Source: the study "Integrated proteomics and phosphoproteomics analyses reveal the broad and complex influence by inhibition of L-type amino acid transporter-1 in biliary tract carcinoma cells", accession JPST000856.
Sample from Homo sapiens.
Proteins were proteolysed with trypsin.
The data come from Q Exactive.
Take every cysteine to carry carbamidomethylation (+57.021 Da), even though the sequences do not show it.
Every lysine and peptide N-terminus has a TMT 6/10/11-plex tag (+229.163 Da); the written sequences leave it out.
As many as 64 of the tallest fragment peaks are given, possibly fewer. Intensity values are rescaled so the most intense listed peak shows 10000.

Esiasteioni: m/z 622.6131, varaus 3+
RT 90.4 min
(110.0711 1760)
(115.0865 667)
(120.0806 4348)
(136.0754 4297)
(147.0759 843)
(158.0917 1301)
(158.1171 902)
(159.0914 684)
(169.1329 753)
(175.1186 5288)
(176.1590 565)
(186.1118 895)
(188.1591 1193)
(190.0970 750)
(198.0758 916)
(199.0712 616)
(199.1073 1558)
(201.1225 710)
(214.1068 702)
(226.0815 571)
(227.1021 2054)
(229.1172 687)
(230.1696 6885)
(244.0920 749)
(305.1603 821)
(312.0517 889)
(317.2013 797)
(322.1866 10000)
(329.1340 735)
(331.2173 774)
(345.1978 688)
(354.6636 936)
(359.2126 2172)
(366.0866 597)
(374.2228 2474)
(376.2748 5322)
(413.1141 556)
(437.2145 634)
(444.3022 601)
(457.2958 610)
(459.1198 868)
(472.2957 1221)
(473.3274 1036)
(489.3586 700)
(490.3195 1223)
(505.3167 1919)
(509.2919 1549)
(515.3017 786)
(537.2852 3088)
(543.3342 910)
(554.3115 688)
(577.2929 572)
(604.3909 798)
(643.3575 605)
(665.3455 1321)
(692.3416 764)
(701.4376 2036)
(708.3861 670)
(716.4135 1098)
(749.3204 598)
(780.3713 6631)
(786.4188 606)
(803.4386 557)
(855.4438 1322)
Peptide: SGYQDMPEYEN(deam)FR 99%
Modified residues: deamidation on N11
Mass error: +1.8 ppm
Matched intensity: 54%
Cleavages seen: 8 of 12
From protein: Protein transport protein Sec23A (SEC23A, Q15436)
Protein positions: 670-682
Taxon: Homo sapiens
Explained peaks:
(110.0711 1760) unknown
(115.0865 667) unknown
(120.0806 4348) Imm-F
(136.0754 4297) Imm-Y
(147.0759 843) unknown
(158.0917 1301) y1-NH3+
(158.1171 902) unknown
(159.0914 684) unknown
(169.1329 753) unknown
(175.1186 5288) y1+
(176.1590 565) unknown
(186.1118 895) unknown
(188.1591 1193) unknown
(190.0970 750) unknown
(198.0758 916) unknown
(199.0712 616) unknown
(199.1073 1558) internal PE-CO
(201.1225 710) unknown
(214.1068 702) unknown
(226.0815 571) unknown
(227.1021 2054) internal PE
(229.1172 687) unknown
(230.1696 6885) tag ion
(244.0920 749) internal QD
(305.1603 821) y2-NH3+
(312.0517 889) unknown
(317.2013 797) b1+
(322.1866 10000) y2+
(329.1340 735) unknown
(331.2173 774) unknown
(345.1978 688) unknown
(354.6636 936) unknown
(359.2126 2172) unknown
(366.0866 597) unknown
(374.2228 2474) b2+
(376.2748 5322) unknown
(413.1141 556) unknown
(437.2145 634) y3+
(444.3022 601) unknown
(457.2958 610) unknown
(459.1198 868) unknown
(472.2957 1221) unknown
(473.3274 1036) unknown
(489.3586 700) unknown
(490.3195 1223) unknown
(505.3167 1919) unknown
(509.2919 1549) a3+
(515.3017 786) unknown
(537.2852 3088) b3+
(543.3342 910) unknown
(554.3115 688) unknown
(577.2929 572) unknown
(604.3909 798) unknown
(643.3575 605) unknown
(665.3455 1321) b4+
(692.3416 764) unknown
(701.4376 2036) unknown
(708.3861 670) unknown
(716.4135 1098) unknown
(749.3204 598) unknown
(780.3713 6631) b5+
(786.4188 606) unknown
(803.4386 557) unknown
(855.4438 1322) unknown